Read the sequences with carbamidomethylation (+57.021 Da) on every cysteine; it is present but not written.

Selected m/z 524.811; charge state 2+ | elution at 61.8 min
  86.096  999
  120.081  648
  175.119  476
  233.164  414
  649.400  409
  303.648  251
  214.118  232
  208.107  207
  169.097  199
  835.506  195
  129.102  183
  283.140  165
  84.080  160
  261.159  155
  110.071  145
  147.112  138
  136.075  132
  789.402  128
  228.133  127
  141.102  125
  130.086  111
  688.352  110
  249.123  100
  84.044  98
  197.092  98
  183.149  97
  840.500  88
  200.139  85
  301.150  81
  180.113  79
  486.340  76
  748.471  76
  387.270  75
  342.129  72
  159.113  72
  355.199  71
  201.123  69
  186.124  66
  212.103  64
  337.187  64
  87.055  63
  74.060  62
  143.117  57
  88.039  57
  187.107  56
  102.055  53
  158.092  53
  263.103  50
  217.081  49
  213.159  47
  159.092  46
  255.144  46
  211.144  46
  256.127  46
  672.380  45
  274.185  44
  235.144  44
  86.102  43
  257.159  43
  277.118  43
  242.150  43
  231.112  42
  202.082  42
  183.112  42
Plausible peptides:
* VNSVYVLVR 99%
PTMs: none | Molecular formula: C48H81N13O13 | Calculated monoisotopic mass: 1047.6077 Da | Bonds covered: 7 of 8 | Source protein: Fatty acyl-CoA reductase 1 (FAR1, Q8WVX9) | Protein positions: 37-45 | Precursor neutral mass: 1047.607 Da | Order not shown by the fragments: V1-N2
Fragment ions:
ion	m/z
y1	175.119
y2	274.185
y3	387.270
y4	486.340
y5	649.400
y6	748.471
y7	835.506
b2	214.118
b3	301.150
y1-NH3	158.092
y2-NH3	257.159
b2-NH3	197.092
b3-H2O	283.140
a2	186.124
immonium L/I	86.096
immonium N	87.055
immonium Y	136.075

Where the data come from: Organisms in this study: Caenorhabditis elegans and Homo sapiens. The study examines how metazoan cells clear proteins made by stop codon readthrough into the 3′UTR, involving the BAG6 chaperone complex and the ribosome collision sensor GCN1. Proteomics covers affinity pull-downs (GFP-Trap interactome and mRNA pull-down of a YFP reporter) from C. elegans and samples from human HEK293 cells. Digested with trypsin. Instrument used: Q Exactive HF. Fragmentation used: HCD.